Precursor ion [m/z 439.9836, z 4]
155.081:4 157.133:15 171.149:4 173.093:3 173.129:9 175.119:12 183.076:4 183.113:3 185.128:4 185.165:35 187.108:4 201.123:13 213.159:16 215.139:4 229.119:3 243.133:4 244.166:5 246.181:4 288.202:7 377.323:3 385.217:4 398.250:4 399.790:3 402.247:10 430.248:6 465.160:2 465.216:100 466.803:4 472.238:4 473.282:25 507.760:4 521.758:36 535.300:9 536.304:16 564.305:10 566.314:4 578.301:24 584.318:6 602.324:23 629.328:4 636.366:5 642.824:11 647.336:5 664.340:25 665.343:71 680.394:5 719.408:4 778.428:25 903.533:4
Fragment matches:
- 175.119: y1 +R
- 288.202: y2 +I
- 402.247: y3 +N
- 473.282: y4 +A
- 602.324: y5 +E
- 465.216: b8²⁺
- 521.758: b9²⁺ +L
- 578.301: b10²⁺ +L
- 642.824: b11²⁺ +E
- 385.217: y3-NH3
- 584.318: y5-H2O
- 155.081: internal PG
- 201.123: internal DL-CO
- 215.139: internal LE-CO
- 229.119: internal DL
- 243.133: internal LE
ID: RPGMSREDLLEANIR
Probability: 99%
Modified residues: none
Molecular formula: C72H125N25O24S
Share of listed intensity explained: 47%
Protein match: Malate dehydrogenase 1 (mdh1, O67655)
Residues: 98-112

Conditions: Taxon: Aquifex aeolicus. Recorded for this sample: strain: VF5; material: cells; medium: SME mineral medium with H2/CO2 and thiosulfate; time: late exponential phase; extract: soluble fraction. Proteolysis: trypsin. Spectra from Q Exactive, fragmentation method HCD.